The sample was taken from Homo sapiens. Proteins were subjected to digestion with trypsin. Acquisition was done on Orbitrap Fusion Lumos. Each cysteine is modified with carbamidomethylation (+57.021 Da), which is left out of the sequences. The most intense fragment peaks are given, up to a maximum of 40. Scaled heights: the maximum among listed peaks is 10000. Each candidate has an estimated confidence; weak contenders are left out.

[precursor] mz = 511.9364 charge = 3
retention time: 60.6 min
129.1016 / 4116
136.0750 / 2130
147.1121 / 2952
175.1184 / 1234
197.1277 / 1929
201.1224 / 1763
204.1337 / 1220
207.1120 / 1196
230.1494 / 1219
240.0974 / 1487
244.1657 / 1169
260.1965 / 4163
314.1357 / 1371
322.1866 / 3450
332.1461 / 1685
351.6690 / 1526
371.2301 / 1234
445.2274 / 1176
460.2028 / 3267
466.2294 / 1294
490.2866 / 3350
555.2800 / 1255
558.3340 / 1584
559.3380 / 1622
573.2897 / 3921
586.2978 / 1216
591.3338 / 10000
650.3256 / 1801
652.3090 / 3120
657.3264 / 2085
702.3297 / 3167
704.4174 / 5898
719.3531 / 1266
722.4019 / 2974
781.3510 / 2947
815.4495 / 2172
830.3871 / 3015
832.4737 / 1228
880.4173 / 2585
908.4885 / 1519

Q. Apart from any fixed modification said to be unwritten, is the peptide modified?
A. No, nothing to report.

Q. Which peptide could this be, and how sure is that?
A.
#1 TKDDLEQLTTEIK, 0.99

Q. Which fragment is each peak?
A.
y1+	147.11
y2+	260.20
y4+	490.29
y5+	591.33
y6+	704.42
y7+	832.47
b2+	230.15
b4+	460.20
b5+	573.29
b6+	702.33
b6++	351.67
b7+	830.39
y1-H2O+	129.10
y3-H2O+	371.23
y7-NH3+	815.45
b5-H2O+	555.28
int TTE-H2O	314.14
int TTE	332.15
int LTTE	445.23